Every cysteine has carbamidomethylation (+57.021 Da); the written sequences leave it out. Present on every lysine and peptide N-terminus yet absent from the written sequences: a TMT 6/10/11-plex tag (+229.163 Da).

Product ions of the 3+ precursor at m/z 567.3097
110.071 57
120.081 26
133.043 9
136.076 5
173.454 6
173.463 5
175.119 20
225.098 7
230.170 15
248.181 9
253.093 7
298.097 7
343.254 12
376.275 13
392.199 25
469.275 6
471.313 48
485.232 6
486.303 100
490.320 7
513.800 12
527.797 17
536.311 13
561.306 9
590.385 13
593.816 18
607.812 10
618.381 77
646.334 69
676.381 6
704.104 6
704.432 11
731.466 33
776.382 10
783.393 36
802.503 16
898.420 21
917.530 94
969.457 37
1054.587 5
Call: LQFIADHCPTLR
Estimated confidence: very strong
Precursor error: -0.3 ppm; Backbone bonds with an ion: 9 of 11; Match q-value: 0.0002; Protein match: COP9 signalosome complex subunit 1 (GPS1, Q13098); Measured neutral mass: 1698.907 Da
What each peak is:
110.071 57 immonium H
120.081 26 immonium F
133.043 9 immonium C(cam)
136.076 5 ?
173.454 6 ?
173.463 5 ?
175.119 20 y1+
225.098 7 internal-DH-CO
230.170 15 cleaved tag
248.181 9 ?
253.093 7 internal-DH
298.097 7 internal-HC
343.254 12 b1+
376.275 13 ?
392.199 25 y6++
469.275 6 y4-NH3+
471.313 48 b2+
485.232 6 y8++
486.303 100 y4+
490.320 7 ?
513.800 12 ?
527.797 17 b7++
536.311 13 ?
561.306 9 precursor-H2O+++
590.385 13 a3+
593.816 18 ?
607.812 10 b8++
618.381 77 b3+
646.334 69 y5+
676.381 6 ?
704.104 6 ?
704.432 11 ?
731.466 33 b4+
776.382 10 ?
783.393 36 y6+
802.503 16 b5+
898.420 21 y7+
917.530 94 b6+
969.457 37 y8+
1054.587 5 b7+

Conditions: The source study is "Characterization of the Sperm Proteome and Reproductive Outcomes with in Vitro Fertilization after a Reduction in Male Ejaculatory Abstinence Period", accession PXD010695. The sample was sourced from Homo sapiens. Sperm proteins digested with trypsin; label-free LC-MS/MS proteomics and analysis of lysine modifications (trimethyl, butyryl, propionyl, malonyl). The sample: material: sperm from semen; clinical group: normal. The proteins were cleaved with trypsin. Note that the data were acquired on Orbitrap Fusion with HCD fragmentation.